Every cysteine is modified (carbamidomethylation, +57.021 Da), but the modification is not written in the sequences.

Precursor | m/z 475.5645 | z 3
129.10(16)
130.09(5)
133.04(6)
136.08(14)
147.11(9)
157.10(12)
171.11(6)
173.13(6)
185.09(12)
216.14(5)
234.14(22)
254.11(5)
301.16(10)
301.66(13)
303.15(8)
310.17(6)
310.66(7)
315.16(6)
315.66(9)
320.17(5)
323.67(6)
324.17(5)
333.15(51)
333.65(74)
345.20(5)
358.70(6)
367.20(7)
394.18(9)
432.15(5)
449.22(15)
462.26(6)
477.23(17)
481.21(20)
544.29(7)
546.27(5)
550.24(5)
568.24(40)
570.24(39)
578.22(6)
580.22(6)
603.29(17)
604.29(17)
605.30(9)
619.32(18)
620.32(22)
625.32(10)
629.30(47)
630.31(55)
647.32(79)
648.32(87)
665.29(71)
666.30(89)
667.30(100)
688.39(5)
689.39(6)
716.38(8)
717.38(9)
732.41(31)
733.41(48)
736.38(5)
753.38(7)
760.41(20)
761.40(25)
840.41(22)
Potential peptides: {"YREPTIPSSCSK": "99%"}
Mods: only the fixed ones
Molecular formula: C60H97N17O21S
Monoisotopic mass: 1423.6766 Da
Error: -3.4 ppm
Share of listed intensity explained: 35%
Bond coverage: 10 of 11
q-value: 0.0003
From protein: DNA, SC011 (AO090011000343, Q2U0Q6)
Protein's organism: Aspergillus oryzae
Observed mass: 1423.672 Da
Stretches of unproven order: Y1-R2
Fragment ions:
  147.11 y1
  234.14 y2
  394.18 y3
  481.21 y4
  568.24 y5
  665.29 y6
  333.15 y6++
  320.17 b2
  449.22 b3
  546.27 b4
  647.32 b5
  129.10 y1-H2O
  130.09 y1-NH3
  216.14 y2-H2O
  303.15 b2-NH3
  629.30 b5-H2O
  315.16 b5-H2O++
  619.32 a5
  432.15 internal PSSC
  133.04 imm(C(cam))
  136.08 imm(Y)

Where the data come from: Species in the dataset: Lathyrus oleraceus and Aspergillus oryzae RIB40. Conditions of this sample: material: aqueous extract of colonized pea; time: 7 days; medium: whole yellow pea (solid-state fermentation). Digestion was done with trypsin. The spectra were recorded on Orbitrap Exploris 480.